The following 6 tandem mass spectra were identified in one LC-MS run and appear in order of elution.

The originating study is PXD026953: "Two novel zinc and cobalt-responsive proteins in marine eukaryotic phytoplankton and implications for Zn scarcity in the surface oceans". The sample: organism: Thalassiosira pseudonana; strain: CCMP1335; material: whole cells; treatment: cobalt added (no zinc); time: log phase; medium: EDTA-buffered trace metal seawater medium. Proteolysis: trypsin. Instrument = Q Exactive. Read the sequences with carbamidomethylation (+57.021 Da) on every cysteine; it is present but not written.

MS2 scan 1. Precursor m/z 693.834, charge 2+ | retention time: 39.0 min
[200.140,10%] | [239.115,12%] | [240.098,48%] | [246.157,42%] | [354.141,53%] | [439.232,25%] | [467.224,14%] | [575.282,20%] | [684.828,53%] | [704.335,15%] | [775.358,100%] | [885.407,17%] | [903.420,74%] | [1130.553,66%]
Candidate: QQNIQAEAEEAR, probability 0.90
Calculated mass: 1385.6535 Da | Matched intensity: 91% | Precursor neutral mass: 1385.653 Da
Fragment ions: [(775.358, "y7+"), (903.420, "y8+"), (1130.553, "y10+"), (354.141, "b3-NH3+"), (684.828, "prec-H2O++"), (240.098, "b2-NH3+"), (246.157, "y2+"), (575.282, "y5+"), (885.407, "y8-H2O+"), (467.224, "b4-NH3+"), (239.115, "b2-H2O+")]

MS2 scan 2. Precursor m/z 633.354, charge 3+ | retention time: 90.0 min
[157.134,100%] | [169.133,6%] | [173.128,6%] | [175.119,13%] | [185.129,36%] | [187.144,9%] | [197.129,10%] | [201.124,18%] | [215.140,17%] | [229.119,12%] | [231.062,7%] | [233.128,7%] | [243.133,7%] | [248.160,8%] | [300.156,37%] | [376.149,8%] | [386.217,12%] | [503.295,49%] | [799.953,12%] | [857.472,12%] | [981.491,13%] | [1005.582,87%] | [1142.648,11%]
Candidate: ALDLELTHPGPVGVLGPGR, probability 0.90
Calculated mass: 1897.0421 Da | Matched intensity: 90% | Precursor neutral mass: 1897.040 Da
Fragment ions: [(157.134, "a2+"), (1005.582, "y11+"), (503.295, "y11++"), (300.156, "b3+"), (185.129, "b2+"), (201.124, "int. LD-CO"), (215.140, "int. LT"), (175.119, "y1+"), (386.217, "y4+"), (857.472, "y17++"), (229.119, "int. LD"), (799.953, "y16++"), (1142.648, "y12+"), (197.129, "int. PV"), (187.144, "int. LT-CO"), (243.133, "int. LE"), (169.133, "int. PV-CO")]

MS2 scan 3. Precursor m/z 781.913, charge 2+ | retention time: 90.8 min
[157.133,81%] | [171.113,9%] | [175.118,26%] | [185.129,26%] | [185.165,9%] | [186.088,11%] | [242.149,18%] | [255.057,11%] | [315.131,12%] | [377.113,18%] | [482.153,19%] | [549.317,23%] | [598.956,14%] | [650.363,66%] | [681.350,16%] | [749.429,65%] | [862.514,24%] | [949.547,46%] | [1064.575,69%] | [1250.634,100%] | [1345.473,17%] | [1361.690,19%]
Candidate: AIQGEDSLVTGGIFR, probability 0.99
Calculated mass: 1561.8100 Da | Matched intensity: 83% | Precursor neutral mass: 1561.811 Da
Fragment ions: [(1250.634, "y12+"), (157.133, "a2+"), (1064.575, "y10+"), (650.363, "y6+"), (749.429, "y7+"), (949.547, "y9+"), (175.118, "y1+"), (185.129, "b2+"), (862.514, "y8+"), (549.317, "y5+"), (242.149, "int. IQ"), (315.131, "int. QGE"), (186.088, "int. QG"), (171.113, "int. GI")]

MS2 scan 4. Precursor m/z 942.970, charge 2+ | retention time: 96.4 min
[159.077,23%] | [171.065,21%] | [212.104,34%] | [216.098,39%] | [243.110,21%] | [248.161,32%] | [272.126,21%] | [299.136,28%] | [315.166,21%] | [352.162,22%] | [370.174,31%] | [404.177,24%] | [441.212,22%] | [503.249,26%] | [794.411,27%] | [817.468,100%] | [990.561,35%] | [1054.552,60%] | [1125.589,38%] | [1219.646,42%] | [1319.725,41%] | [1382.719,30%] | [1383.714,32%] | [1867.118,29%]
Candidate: TSTNVEQAFLTM(+15.99)ASQIK, probability 0.90
Calculated mass: 1883.9299 Da | Matched intensity: 39% | Precursor neutral mass: 1883.925 Da
Fragment ions: [(1054.552, "y9+"), (1125.589, "y10+"), (990.561, "y9-CH4SO+"), (1383.714, "y12+ iso1"), (1382.719, "y12+"), (794.411, "y7+"), (503.249, "b5+"), (404.177, "b4+"), (272.126, "b3-H2O+"), (315.166, "int. TNV")]

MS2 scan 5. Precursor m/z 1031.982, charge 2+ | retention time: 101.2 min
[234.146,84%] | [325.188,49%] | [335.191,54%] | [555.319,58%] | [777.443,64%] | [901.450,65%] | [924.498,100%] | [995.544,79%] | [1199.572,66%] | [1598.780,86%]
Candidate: TSNYSDSNAQAFLDTLTSK, probability 0.90
Calculated mass: 2061.9491 Da | Matched intensity: 54% | Precursor neutral mass: 2061.949 Da
Fragment ions: [(924.498, "y8+"), (234.146, "y2+"), (995.544, "y9+"), (777.443, "y7+"), (335.191, "y3+")]

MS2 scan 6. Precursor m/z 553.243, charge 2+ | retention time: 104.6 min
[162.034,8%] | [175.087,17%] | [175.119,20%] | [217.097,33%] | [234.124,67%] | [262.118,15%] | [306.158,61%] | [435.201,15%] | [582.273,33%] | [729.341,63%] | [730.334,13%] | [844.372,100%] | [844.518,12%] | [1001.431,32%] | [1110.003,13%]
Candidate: NFDFFEMR, probability 0.99
Calculated mass: 1104.4699 Da | Matched intensity: 74% | Precursor neutral mass: 1104.471 Da
Fragment ions: [(844.372, "y6+"), (234.124, "a2+"), (729.341, "y5+"), (306.158, "y2+"), (582.273, "y4+"), (175.119, "y1+"), (435.201, "y3+"), (262.118, "b2+")]